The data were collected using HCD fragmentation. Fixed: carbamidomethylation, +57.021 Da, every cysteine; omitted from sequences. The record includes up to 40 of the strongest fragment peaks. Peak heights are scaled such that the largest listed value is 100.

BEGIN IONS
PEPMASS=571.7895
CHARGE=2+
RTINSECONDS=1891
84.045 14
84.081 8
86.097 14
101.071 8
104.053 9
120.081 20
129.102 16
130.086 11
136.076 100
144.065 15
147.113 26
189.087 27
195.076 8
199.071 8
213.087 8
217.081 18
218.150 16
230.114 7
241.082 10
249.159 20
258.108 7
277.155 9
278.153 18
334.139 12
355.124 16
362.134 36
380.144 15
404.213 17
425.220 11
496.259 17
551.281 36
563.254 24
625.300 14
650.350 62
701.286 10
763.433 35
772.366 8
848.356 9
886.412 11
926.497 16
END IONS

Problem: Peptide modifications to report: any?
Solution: The answer is no.

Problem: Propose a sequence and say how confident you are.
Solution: DTYIVFGEAK (99%)

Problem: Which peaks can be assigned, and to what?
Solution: 147.113: y1+, 218.150: y2+, 404.213: y4+, 551.281: y5+, 650.350: y6+, 763.433: y7+, 926.497: y8+, 217.081: b2+, 380.144: b3+, 129.102: y1-H2O+, 130.086: y1-NH3+, 199.071: b2-H2O+, 362.134: b3-H2O+, 189.087: a2+, 249.159: int(YI-CO), 258.108: int(GEA), 277.155: int(YI), 334.139: int(FGE), 84.045: immonium E-H2O, 84.081: immonium K-NH3, 86.097: immonium L/I, 120.081: immonium F, 136.076: immonium Y

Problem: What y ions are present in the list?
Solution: y1, y2, y4, y5, y6, y7 and y8.

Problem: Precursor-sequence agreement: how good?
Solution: The calculated m/z equals 571.7900; accordingly, the error equals -1.0 ppm.